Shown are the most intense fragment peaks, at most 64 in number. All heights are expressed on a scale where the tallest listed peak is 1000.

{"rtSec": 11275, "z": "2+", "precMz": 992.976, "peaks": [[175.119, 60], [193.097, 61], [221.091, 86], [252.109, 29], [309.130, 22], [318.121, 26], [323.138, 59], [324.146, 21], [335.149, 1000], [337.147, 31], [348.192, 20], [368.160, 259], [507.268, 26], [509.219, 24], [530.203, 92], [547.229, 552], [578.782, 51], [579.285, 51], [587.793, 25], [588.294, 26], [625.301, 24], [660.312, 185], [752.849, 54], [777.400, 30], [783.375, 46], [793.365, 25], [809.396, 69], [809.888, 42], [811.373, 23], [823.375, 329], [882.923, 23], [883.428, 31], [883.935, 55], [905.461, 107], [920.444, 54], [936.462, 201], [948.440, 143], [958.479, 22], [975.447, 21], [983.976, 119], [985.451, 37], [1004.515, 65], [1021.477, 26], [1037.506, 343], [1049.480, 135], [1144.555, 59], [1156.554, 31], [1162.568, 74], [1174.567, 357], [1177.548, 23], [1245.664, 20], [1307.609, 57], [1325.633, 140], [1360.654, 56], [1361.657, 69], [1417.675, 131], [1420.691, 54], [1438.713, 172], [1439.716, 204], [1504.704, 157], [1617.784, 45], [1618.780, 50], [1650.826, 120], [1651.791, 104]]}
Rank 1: GYFLSGWHTIYLPDC(cam)R 0.99
Modifications: carbamidomethylation on C15 | Calculated monoisotopic mass: 1983.9302 Da | Share of listed intensity explained: 87% | Bond coverage: 13 of 15 | Observed mass: 1983.937 Da | Residues the ladder does not order: G1-Y2, P13-D14
Assignments: 175.119 (y1), 193.097 (a2), 221.091 (b2), 318.121 (y2-NH3), 324.146 (int. WH), 335.149 (y2), 348.192 (int. FLS), 368.160 (b3), 530.203 (y4-NH3), 547.229 (y4), 578.782 (y9-H2O++), 579.285 (y9-H2O++ isotope), 587.793 (y9++), 588.294 (y9++ isotope), 625.301 (b6), 660.312 (y5), 752.849 (y12++), 793.365 (b7-H2O), 809.396 (y13++), 811.373 (b7), 823.375 (y6), 882.923 (y14++), 883.428 (y14++ isotope), 883.935 (y14++ 2nd isotope), 920.444 (a8), 936.462 (y7), 948.440 (b8), 983.976 (precursor-H2O++), 1037.506 (y8), 1049.480 (b9), 1144.555 (b10-H2O), 1156.554 (y9-H2O), 1162.568 (b10), 1174.567 (y9), 1307.609 (b11-H2O), 1325.633 (b11), 1360.654 (y10), 1361.657 (y10 isotope), 1417.675 (y11), 1420.691 (b12-H2O), 1438.713 (b12), 1439.716 (b12 isotope), 1504.704 (y12), 1617.784 (y13), 1618.780 (y13 isotope)
Another precursor seems to contribute: NHGVVMPDANKENTLNQLVGAAFGAAGQR/3 at m/z 993.84, with 252.109 (b2), 309.130 (b3), 507.268 (b5), 777.400 (y8), 905.461 (y10), 1245.664 (y13)

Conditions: Taxon: Homo sapiens. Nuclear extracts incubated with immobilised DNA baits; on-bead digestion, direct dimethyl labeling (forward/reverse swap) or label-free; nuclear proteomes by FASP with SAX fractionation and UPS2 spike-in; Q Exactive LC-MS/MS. Conditions of this sample: material: peripheral blood mononuclear cell nuclear extract; treatment: none (nuclear proteome); extract: nuclear extract, FASP digest; method: label-free, SAX fractionation; fraction: SAX pH 4. Proteins were digested with trypsin. Precursors were fragmented using HCD.